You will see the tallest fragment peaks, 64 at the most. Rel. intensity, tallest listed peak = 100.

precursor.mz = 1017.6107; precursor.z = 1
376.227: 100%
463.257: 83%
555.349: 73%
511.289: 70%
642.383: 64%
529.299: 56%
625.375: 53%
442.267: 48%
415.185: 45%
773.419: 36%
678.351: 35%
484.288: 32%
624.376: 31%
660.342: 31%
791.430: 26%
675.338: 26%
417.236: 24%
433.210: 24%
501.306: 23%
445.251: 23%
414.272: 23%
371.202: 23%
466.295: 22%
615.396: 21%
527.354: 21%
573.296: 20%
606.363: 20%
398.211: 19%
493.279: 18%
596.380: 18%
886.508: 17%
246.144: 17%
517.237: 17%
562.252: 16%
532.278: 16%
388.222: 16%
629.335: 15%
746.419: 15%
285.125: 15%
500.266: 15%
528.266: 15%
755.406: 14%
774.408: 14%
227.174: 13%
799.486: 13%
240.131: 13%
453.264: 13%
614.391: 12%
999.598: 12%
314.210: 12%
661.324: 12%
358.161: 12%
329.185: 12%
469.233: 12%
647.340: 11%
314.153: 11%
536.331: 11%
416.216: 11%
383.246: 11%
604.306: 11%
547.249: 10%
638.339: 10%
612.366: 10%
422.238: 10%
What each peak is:
  376.227 y(3) +PFL
  463.257 y(4) +S
  678.351 y(7) +SGA
  791.430 y(8) +L
  227.174 b(2) +IL
  555.349 b(6)
  642.383 b(7) +S
  886.508 b(9) +PF
  445.251 y(4)-18
  573.296 y(6)-18
  660.342 y(7)-18
  773.419 y(8)-18
  466.295 b(5)-18
  624.376 b(7)-18
  527.354 a(6)
  614.391 a(7)
  999.598 parent-18
  314.210 internal LLS
  329.185 internal LSGA
Proposed peptide: ILLSGASPFL 90% or LLSQSIPIF 10%
Another sequence also explains some of the peaks.
PTMs: none | Chemical formula: C49H80N10O13 | Precursor mass error: +12.6 ppm | Cleavages seen: 5 of 9 | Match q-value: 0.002 | Measured neutral mass: 1016.603 Da

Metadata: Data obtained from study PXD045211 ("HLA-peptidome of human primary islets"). This one is from Homo sapiens. Sample details: material: pancreatic islets; clinical group: non-diabetic donor; treatment: none (untreated); extract: HLA class I-bound peptides (W6/32 immunoprecipitation). These peptides were analyzed without prior protease digestion. The instrument in this experiment was timsTOF SCP.